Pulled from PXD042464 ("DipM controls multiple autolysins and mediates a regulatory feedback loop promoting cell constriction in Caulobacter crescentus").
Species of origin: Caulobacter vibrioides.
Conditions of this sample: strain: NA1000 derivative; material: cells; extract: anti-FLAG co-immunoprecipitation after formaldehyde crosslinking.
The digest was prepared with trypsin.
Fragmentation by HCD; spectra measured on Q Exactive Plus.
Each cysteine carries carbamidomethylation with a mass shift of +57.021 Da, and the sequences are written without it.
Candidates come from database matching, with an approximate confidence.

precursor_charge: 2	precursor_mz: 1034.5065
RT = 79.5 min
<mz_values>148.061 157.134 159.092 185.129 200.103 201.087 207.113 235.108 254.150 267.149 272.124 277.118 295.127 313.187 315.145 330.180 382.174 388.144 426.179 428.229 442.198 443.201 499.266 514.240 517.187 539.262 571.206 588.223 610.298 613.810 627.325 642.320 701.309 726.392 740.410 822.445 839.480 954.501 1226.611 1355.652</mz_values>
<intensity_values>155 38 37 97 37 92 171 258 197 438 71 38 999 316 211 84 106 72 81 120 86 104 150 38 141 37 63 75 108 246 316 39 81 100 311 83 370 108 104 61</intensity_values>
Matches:
- IAQWQLVDSNAEALSFFE, very strong
Theoretical neutral mass: 2066.9949 Da; Share of listed intensity explained: 75%; Cleavages seen: 13 of 17; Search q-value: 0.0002; Protein: Soluble lytic murein transglycosylase SdpA (sdpA, A0A0H3C7P1); Organism: Caulobacter vibrioides; Cleavage: one end was not made by the enzyme
Ion assignments: 295.13 (y(2)) | 839.48 (b(7)) | 313.19 (b(3)) | 627.33 (b(5)) | 740.41 (b(6)) | 235.11 (SF internal) | 315.15 (QW internal) | 207.11 (SF-CO internal) | 148.06 (y(1)) | 499.27 (b(4)) | 428.23 (WQL internal) | 610.30 (b(5)-NH3) | 954.50 (b(8)) | 382.17 (SFF internal) | 1226.61 (b(11)) | 443.20 (QWQ internal) | 185.13 (b(2)) | 201.09 (AE internal) | 442.20 (y(3)) | 822.45 (b(7)-NH3) | 388.14 (DSNA internal) | 272.12 (AEA internal) | 1355.65 (b(12)) | 642.32 (y(5)) | 157.13 (a(2)) | 514.24 (AQWQ internal) | 277.12 (y(2)-H2O) | 159.09 (Imm-W) | 200.10 (AQ internal)